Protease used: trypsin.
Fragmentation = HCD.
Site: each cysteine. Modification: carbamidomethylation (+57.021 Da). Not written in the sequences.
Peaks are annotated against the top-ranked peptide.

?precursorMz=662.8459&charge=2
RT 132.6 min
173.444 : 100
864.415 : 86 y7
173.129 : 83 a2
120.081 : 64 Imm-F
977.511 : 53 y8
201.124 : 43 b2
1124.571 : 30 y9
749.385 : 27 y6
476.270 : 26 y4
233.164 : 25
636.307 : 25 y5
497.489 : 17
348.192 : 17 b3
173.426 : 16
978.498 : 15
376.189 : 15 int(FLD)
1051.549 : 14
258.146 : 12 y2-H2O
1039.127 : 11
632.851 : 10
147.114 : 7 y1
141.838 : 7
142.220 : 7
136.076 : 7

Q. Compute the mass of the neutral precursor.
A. It comes to 1323.677 Da, via (m/z − 1.00728) × 2.

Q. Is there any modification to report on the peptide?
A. The answer is no.

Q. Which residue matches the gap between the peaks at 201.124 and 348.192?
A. The match is phenylalanine (F): gap 147.068, residue mass 147.068.

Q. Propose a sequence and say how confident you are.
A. SLFLDLCSLEK
Reliability: confident
Close rivals: none